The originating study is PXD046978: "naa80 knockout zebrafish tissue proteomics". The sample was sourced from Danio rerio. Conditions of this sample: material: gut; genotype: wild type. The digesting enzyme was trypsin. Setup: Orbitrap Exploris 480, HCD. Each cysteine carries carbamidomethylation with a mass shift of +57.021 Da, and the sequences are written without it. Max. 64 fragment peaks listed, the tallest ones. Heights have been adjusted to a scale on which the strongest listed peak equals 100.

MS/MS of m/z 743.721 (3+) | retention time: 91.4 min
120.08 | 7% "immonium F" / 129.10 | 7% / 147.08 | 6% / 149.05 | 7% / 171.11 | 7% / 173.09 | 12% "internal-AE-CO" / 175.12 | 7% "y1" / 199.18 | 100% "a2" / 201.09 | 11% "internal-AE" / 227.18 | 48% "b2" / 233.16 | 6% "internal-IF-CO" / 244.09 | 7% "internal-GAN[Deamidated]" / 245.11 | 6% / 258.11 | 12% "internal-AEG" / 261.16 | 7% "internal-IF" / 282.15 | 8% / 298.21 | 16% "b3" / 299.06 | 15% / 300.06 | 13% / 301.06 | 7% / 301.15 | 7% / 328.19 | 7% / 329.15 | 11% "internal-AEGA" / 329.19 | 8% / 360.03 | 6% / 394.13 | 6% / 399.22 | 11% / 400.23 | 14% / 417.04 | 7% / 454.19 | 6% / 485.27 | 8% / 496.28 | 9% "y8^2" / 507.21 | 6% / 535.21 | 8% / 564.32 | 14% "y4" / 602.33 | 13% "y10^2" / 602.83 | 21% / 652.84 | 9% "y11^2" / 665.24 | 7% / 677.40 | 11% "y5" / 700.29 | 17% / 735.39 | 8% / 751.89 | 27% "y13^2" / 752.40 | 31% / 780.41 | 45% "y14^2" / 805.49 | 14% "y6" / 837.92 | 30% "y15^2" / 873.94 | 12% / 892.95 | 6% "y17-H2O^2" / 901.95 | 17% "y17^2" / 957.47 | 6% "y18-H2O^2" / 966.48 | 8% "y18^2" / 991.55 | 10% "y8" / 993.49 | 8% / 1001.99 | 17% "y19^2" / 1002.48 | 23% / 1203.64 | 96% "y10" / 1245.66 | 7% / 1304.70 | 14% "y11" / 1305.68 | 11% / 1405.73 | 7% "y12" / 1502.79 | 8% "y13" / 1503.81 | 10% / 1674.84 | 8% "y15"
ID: IIAEGAN[Deamidated]GPTTPDADKIFIER, secure, 99%
Mods: deamidation on N7
Monoisotopic mass: 2228.1325 Da
Share of listed intensity explained: 65%
Cleavages seen: 14 of 20
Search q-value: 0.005
Organism: Danio rerio
Measured neutral mass: 2228.141 Da
Order not shown by the fragments: G5-A6, P12-D13, A14-D15, F18-E20